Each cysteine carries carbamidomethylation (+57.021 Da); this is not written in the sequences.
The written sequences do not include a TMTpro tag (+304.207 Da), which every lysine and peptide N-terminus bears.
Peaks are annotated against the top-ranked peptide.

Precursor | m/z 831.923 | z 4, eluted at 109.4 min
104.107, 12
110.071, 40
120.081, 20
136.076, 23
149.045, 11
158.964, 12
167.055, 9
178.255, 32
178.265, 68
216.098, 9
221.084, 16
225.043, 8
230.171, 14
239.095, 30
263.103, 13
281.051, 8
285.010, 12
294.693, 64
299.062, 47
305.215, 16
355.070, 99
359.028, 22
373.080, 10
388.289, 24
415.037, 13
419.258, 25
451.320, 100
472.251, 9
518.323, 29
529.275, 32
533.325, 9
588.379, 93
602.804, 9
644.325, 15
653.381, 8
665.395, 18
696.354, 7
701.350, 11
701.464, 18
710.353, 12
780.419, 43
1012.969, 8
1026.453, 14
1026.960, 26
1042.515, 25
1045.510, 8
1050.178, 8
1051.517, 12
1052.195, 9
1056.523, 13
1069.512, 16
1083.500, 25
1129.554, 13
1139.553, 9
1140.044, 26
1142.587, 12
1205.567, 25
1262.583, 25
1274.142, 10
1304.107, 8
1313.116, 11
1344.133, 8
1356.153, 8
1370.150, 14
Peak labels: 451.320 y1 +K | 588.379 y2 +H | 294.693 y2²⁺ | 701.464 y3 +L | 419.258 b1 +N | 518.323 b2 +V | 665.395 b3 +F | 780.419 b4 +D | 1042.515 b6 +FD | 1129.554 b7 +S | 1026.453 b14²⁺ | 1139.553 b16²⁺ +IL | 1304.107 b19-NH3²⁺ | 110.071 immonium H | 120.081 immonium F | 136.076 immonium Y | 305.215 tag ion | 1026.960 b14²⁺ isotope
Proposed peptide: NVFDFDSYNNDMREILMNTLHK, very strong, 99%
Monoisotopic mass: 3323.6564 Da; Protein: von Willebrand factor A domain-containing protein 8 (Vwa8, Q8CC88); Location: 1000-1021; Neutral mass: 3323.663 Da

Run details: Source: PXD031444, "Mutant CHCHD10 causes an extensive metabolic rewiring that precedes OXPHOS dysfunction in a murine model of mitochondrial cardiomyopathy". Species: Mus musculus. Sample conditions: material: heart. Digested with trypsin. The measurements used Orbitrap Fusion Lumos as the mass spectrometer and HCD for fragmentation.